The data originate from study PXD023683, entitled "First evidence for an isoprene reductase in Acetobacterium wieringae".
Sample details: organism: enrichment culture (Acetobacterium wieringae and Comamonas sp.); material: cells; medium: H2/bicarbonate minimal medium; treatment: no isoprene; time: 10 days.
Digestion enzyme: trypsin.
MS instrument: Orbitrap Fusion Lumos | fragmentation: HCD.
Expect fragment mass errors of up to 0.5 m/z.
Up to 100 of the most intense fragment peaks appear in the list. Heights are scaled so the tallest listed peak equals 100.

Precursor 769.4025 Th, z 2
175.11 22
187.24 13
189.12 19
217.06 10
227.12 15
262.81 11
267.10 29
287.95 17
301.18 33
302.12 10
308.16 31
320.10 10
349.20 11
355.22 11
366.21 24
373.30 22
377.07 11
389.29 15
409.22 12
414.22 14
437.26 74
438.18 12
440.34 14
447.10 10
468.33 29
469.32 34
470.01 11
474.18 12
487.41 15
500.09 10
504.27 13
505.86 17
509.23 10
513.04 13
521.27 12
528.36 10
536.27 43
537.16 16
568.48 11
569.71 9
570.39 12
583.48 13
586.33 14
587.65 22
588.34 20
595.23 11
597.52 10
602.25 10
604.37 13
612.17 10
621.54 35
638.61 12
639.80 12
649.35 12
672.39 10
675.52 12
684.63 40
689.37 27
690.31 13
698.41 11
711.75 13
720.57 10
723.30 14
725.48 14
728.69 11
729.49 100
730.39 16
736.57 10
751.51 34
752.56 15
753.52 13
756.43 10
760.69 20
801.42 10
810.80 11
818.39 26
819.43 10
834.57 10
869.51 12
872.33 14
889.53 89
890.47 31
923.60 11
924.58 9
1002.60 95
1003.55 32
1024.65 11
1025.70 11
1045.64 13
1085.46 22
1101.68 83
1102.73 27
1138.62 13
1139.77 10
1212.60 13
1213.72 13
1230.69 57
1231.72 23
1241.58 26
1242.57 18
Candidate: AVHEVIAEGQDTIR (99%)
Modifications: none
Monoisotopic mass: 1536.7896 Da
Error: +0.5 ppm
Explained intensity: 43%
Bonds covered: 10 of 13
Order taken from the database: A1-V2, G9-Q10, T12-I13
Assignments:
175.11  y1
389.29  y3
504.27  y4
689.37  y6
818.39  y7
889.53  y8
1002.60  y9
1101.68  y10
1230.69  y11
684.63  y12(2+)
308.16  b3
437.26  b4
536.27  b5
649.35  b6
672.39  y6-NH3
801.42  y7-NH3
1212.60  y11-H2O
409.22  a4
760.69  parent-H2O(2+)
438.18  b4 M+1
537.16  b5 M+1
690.31  y6 M+1
819.43  y7 M+1
890.47  y8 M+1
1003.55  y9 M+1
1102.73  y10 M+1
1213.72  y11-H2O M+1
1231.72  y11 M+1